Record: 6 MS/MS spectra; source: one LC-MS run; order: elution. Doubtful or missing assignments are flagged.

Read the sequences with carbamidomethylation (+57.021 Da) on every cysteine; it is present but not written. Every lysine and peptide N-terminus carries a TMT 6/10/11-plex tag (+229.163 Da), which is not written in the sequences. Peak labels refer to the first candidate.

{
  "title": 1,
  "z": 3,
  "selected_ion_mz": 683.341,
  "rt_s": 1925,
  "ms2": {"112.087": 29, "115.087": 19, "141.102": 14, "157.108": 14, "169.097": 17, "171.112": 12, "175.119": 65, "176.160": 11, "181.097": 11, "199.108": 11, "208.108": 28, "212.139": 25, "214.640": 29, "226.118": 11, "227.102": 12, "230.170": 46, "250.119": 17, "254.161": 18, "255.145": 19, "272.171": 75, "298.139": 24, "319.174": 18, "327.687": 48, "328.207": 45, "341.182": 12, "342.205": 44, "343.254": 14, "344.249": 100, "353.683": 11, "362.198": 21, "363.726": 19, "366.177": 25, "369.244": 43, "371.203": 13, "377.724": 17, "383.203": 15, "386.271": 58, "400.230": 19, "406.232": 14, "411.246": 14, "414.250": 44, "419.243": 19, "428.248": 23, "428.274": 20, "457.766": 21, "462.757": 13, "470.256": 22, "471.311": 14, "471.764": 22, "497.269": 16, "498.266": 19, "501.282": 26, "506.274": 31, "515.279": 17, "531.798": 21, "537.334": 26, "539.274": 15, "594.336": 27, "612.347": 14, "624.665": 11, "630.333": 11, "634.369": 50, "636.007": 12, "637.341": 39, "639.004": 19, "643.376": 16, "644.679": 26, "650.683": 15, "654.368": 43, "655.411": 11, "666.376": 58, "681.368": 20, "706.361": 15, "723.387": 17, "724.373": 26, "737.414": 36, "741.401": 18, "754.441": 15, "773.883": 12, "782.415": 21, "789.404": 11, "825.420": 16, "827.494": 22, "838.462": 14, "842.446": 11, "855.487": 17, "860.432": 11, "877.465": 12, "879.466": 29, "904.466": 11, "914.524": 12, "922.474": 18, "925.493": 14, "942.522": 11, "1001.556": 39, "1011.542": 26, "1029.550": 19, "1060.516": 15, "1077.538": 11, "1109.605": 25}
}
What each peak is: 175.119: y_1 +R; 272.171: y_2 +P; 428.274: y_3 +R; 214.640: y_3++; 654.368: y_5 +PE; 327.687: y_5++; 741.401: y_6 +S; 371.203: y_6++; 842.446: y_7 +T; 470.256: y_8++ +P; 386.271: b_1 +R; 342.205: b_4++ +PAE; 754.441: b_5 +A; 377.724: b_5++; 855.487: b_6 +T; 428.248: b_6++; 942.522: b_7 +S; 471.764: b_7++; 157.108: y_1-H2O; 254.161: y_2-H2O; 255.145: y_2-NH3; 411.246: y_3-NH3; 637.341: y_5-NH3; 319.174: y_5-NH3++; 723.387: y_6-H2O; 724.373: y_6-NH3; 362.198: y_6-H2O++; 825.420: y_7-NH3; 922.474: y_8-NH3; 537.334: b_3-NH3; 666.376: b_4-NH3; 737.414: b_5-NH3; 838.462: b_6-NH3; 419.243: b_6-H2O++; 925.493: b_7-NH3; 462.757: b_7-H2O++; 1011.542: b_8-H3PO4; 506.274: b_8-H3PO4++; 827.494: a_6; 914.524: a_7; 650.683: parent-H3PO4+++; 141.102: int(PA-CO); 169.097: int(PA); 171.112: int(PT-CO); 181.097: int(PT-H2O); 199.108: int(PT); 227.102: int(PE); 298.139: int(PAE); 383.203: int(PER); 112.087: R-NH3 immonium; 230.170: intact tag
Suggested sequence: RPAEATSS[Phospho]PTSPERPR
Confidence: fairly high
Modified residues: phosphorylation on S8 | Explained intensity: 54% | Order not shown by the fragments: P2-E4, P12-E13

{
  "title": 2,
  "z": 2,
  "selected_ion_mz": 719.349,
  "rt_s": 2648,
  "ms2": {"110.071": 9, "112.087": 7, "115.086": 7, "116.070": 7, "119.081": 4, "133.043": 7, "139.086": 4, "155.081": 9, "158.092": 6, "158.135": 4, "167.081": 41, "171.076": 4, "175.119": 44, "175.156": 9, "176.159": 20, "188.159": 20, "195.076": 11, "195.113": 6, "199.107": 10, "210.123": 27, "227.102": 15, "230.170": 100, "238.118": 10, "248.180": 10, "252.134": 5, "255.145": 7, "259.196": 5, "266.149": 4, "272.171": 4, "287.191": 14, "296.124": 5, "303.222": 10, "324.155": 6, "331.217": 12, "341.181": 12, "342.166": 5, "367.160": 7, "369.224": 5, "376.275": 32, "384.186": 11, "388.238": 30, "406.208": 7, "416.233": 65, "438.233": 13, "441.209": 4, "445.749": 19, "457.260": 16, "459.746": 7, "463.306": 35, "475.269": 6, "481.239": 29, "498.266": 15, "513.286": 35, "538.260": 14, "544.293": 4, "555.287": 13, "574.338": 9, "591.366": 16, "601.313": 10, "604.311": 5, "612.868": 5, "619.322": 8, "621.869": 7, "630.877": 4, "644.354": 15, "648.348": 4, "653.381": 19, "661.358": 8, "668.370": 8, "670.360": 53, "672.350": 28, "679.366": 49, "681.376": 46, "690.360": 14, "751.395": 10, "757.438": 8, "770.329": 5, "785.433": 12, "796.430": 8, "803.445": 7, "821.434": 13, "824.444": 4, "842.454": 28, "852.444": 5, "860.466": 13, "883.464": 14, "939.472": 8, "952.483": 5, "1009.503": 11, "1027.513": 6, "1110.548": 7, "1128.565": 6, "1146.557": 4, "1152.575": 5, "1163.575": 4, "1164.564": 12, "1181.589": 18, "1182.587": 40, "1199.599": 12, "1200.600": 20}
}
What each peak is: 175.119: y_1 +R; 498.266: y_4 +PPE; 555.287: y_5 +G; 668.370: y_6 +L; 796.430: y_8 +GA; 883.464: y_9 +S; 331.217: b_1 +T; 388.238: b_2 +G; 770.329: b_6; 158.092: y_1-NH3; 384.186: y_3-NH3; 481.239: y_4-NH3; 538.260: y_5-NH3; 952.483: y_10-H3PO4; 1009.503: y_11-H3PO4; 457.260: b_3-H3PO4; 544.293: b_4-H3PO4; 601.313: b_5-H3PO4; 672.350: b_6-H3PO4; 785.433: b_7-H3PO4; 842.454: b_8-H3PO4; 303.222: a_1; 670.360: parent-H3PO4++; 252.134: int(GPP); 324.155: int(PPE); 112.087: R-NH3 immonium; 230.170: intact tag
Suggested sequence: TGS[Phospho]SGALGPPER
Confidence: medium
Lower-ranked matches: TGSS[Phospho]GALGPPER [very low]
Positional isomers that this scan does not fully resolve.

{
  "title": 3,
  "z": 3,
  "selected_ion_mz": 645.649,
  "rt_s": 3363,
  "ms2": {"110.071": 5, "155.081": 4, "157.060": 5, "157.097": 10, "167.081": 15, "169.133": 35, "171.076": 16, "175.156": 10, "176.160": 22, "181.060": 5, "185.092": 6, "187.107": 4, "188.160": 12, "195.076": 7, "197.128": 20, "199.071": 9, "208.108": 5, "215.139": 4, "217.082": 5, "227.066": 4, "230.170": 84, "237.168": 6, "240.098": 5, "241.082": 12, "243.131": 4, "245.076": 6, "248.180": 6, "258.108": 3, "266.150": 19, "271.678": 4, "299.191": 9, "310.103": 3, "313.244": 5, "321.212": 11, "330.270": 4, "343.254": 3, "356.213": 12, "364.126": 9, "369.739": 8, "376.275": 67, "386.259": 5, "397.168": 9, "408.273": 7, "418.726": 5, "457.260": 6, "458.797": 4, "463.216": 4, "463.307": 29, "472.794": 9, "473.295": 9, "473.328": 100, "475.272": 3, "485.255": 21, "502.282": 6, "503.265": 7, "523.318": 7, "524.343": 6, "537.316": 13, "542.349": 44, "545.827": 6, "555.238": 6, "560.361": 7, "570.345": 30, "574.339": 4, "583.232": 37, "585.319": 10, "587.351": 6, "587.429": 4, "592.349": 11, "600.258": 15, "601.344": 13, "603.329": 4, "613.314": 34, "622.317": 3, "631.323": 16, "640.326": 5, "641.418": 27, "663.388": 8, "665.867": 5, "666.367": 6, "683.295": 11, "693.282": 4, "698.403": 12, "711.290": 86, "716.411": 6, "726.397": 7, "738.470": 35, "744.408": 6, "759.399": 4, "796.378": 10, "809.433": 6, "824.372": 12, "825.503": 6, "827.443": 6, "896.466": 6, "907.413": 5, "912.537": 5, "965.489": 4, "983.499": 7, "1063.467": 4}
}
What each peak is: 376.275: y_1 +K; 473.328: y_2 +P; 237.168: y_2++; 640.326: y_3 +S[Phospho]; 418.726: y_5++ +PV; 397.168: b_1 +S[Phospho]; 583.232: b_3 +GE; 711.290: b_4 +Q; 824.372: b_5 +I; 542.349: y_3-H3PO4; 622.317: y_3-H2O; 271.678: y_3-H3PO4++; 641.418: y_4-H3PO4; 321.212: y_4-H3PO4++; 738.470: y_5-H3PO4; 369.739: y_5-H3PO4++; 825.503: y_6-H3PO4; 912.537: y_7-H3PO4; 356.213: b_2-H3PO4; 485.255: b_3-H3PO4; 613.314: b_4-H3PO4; 693.282: b_4-H2O; 726.397: b_5-H3PO4; 827.443: b_6-H3PO4; 907.413: b_6-H2O; 555.238: a_3; 683.295: a_4; 796.378: a_5; 157.097: int(SP-CO); 167.081: int(SP-H2O); 169.133: int(PV-CO); 185.092: int(SP); 197.128: int(PV); 215.139: int(IT); 240.098: int(EQ-H2O); 258.108: int(EQ); 364.126: int(PVS[Phospho]); 230.170: intact tag
Suggested sequence: S[Phospho]GEQITSSPVS[Phospho]PK
Confidence: high
Modified residues: phosphorylation on S1 and phosphorylation on S11 | Explained intensity: 61% | Order not shown by the fragments: G2-E3, T6-S8, P9-V10

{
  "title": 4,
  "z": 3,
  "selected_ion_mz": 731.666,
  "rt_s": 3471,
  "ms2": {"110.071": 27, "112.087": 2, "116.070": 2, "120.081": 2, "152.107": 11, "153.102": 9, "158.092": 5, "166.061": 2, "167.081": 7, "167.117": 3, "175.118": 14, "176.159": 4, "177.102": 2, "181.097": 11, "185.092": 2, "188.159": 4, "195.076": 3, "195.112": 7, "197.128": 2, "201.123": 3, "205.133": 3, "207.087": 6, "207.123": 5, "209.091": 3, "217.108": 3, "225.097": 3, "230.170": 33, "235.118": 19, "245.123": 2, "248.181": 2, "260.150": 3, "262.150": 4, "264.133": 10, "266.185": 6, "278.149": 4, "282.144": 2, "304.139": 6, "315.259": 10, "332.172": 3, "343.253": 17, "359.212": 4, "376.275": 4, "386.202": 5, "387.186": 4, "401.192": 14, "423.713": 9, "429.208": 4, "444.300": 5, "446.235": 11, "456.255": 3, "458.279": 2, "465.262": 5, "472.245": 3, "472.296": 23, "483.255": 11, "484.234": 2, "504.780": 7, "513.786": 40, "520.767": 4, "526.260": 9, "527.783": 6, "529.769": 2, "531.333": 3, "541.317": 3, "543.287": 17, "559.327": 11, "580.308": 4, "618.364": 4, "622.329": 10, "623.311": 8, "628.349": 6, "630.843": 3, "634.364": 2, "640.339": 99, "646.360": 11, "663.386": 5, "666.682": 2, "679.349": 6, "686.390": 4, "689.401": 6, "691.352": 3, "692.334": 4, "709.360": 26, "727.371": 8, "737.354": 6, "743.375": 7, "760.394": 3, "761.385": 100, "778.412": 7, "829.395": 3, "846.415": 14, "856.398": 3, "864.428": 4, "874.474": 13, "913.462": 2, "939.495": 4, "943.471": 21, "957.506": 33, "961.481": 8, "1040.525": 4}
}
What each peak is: 175.118: y_1 +R; 262.150: y_2 +S; 446.235: y_4 +PS; 543.287: y_5 +P; 640.339: y_6 +P; 343.253: b_1 +L; 472.296: b_2 +E; 559.327: b_3 +S; 646.360: b_4 +S; 761.385: b_5 +D; 874.474: b_6 +L; 158.092: y_1-NH3; 245.123: y_2-NH3; 429.208: y_4-NH3; 526.260: y_5-NH3; 622.329: y_6-H2O; 623.311: y_6-NH3; 709.360: y_7-H3PO4; 846.415: y_8-H3PO4; 423.713: y_8-H3PO4++; 943.471: y_9-H3PO4; 472.245: y_9-H3PO4++; 1040.525: y_10-H3PO4; 520.767: y_10-H3PO4++; 541.317: b_3-H2O; 628.349: b_4-H2O; 743.375: b_5-H2O; 957.506: b_7-H3PO4; 315.259: a_1; 444.300: a_2; 531.333: a_3; 618.364: a_4; 167.081: int(PS-H2O); 167.117: int(PP-CO); 185.092: int(PS); 195.112: int(PP); 207.123: int(PH-CO); 235.118: int(PH); 264.133: int(PPS-H2O); 282.144: int(PPS); 332.172: int(PPH); 110.071: H immonium; 112.087: R-NH3 immonium; 230.170: intact tag
Suggested sequence: LESSDLT[Phospho]PPHS[Phospho]PPPSSR
Confidence: high
Modified residues: phosphorylation on T7 and phosphorylation on S11 | Explained intensity: 68% | Order not shown by the fragments: T7-S11, P14-S15

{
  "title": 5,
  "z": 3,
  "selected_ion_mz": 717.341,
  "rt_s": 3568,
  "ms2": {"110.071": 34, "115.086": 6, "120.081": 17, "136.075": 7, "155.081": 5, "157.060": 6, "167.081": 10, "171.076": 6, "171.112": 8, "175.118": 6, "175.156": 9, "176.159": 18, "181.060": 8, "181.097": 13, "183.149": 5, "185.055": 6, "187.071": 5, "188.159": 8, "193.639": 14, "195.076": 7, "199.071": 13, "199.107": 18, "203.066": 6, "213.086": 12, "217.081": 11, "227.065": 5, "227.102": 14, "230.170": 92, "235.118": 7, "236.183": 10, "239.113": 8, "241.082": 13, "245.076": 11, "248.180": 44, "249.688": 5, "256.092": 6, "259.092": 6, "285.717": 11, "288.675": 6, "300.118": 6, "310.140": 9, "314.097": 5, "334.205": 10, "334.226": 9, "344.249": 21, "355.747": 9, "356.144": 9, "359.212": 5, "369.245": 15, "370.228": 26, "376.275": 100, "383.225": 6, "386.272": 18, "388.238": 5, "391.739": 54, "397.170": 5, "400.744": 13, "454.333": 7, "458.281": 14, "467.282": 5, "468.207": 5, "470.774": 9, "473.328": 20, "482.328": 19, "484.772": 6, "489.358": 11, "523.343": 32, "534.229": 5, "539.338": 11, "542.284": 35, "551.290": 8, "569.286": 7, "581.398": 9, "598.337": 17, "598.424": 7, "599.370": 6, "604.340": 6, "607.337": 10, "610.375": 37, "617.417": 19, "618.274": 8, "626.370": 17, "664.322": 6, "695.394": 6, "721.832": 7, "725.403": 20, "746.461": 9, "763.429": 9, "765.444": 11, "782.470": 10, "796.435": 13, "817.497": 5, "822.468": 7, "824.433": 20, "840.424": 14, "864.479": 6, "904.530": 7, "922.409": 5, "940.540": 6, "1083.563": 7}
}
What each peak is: 376.275: y_1 +K; 523.343: y_2 +F; 610.375: y_3 +S; 725.403: y_4 +D; 840.424: y_5 +D; 386.272: b_1 +R; 193.639: b_1++; 598.424: b_3 +IV; 482.328: b_2-NH3; 581.398: b_3-NH3; 334.226: b_4-H3PO4++; 782.470: b_5-H3PO4; 391.739: b_5-H3PO4++; 484.772: b_7-H3PO4++; 1083.563: b_8-H3PO4; 542.284: b_8-H3PO4++; 664.322: b_10-H3PO4++; 721.832: b_11-H3PO4++; 120.081: F immonium; 230.170: intact tag
Suggested sequence: RIVS[Phospho]DGEDEDDSFK
Confidence: high
Modified residues: phosphorylation on S4 | Explained intensity: 39% | Order not shown by the fragments: I2-V3, S4-E9

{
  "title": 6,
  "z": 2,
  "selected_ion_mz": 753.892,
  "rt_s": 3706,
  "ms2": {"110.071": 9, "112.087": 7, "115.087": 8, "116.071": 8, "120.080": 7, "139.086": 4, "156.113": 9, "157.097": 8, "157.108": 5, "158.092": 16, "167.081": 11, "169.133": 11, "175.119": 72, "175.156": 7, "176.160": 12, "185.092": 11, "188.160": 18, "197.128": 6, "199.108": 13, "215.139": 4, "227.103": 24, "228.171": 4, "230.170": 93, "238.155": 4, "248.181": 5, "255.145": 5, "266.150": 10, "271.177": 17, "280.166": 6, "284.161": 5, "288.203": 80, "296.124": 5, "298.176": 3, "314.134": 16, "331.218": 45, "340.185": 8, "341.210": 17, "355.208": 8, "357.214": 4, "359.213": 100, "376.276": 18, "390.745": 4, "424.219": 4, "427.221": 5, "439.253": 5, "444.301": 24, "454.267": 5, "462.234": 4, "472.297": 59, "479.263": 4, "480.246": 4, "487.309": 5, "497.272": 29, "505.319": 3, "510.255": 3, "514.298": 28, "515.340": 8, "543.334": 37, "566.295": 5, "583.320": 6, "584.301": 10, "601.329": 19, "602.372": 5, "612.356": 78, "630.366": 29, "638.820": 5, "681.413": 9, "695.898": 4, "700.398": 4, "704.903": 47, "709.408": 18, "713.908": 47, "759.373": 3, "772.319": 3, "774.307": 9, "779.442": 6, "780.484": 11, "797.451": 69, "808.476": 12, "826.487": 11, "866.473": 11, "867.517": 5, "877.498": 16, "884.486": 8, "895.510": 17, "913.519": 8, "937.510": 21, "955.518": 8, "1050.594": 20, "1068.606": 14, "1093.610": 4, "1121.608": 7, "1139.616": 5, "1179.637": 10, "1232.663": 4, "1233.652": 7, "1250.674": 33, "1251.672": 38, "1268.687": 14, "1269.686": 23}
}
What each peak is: 175.119: y_1 +R; 288.203: y_2 +L; 514.298: y_4 +PE; 601.329: y_5 +S; 700.398: y_6 +V; 797.451: y_7 +P; 359.213: b_1 +E; 472.297: b_2 +L; 543.334: b_3 +A; 157.108: y_1-H2O; 158.092: y_1-NH3; 271.177: y_2-NH3; 497.272: y_4-NH3; 583.320: y_5-H2O; 584.301: y_5-NH3; 779.442: y_7-H2O; 866.473: y_8-H3PO4; 937.510: y_9-H3PO4; 1050.594: y_10-H3PO4; 612.356: b_4-H3PO4; 709.408: b_5-H3PO4; 808.476: b_6-H3PO4; 895.510: b_7-H3PO4; 1121.608: b_9-H3PO4; 331.218: a_1; 444.301: a_2; 515.340: a_3; 704.903: parent-H3PO4++; 157.097: int(SP-CO); 167.081: int(SP-H2O); 169.133: int(PV-CO); 185.092: int(SP); 197.128: int(PV); 199.108: int(PE-CO); 227.103: int(PE); 266.150: int(PVS-H2O); 284.161: int(PVS); 296.124: int(SPE-H2O); 314.134: int(SPE); 340.185: int(PEL); 427.221: int(SPEL); 510.255: int(PVSPE); 112.087: R-NH3 immonium; 230.170: intact tag
Suggested sequence: ELAS[Phospho]PVSPELR
Confidence: high
Modified residues: phosphorylation on S4 | Explained intensity: 67% | Order not shown by the fragments: P8-E9

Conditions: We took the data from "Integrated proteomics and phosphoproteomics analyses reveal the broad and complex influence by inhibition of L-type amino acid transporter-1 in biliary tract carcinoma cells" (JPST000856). The sample is from Homo sapiens. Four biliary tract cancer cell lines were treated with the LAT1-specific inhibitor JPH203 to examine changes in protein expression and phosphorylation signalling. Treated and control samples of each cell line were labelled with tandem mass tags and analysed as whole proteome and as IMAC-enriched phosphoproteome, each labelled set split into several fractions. Experimental condition: strain: KKU-100; material: biliary tract cancer cells; extract: IMAC phosphopeptide enrichment. Protein digestion was performed with trypsin. Acquisition was done on Q Exactive.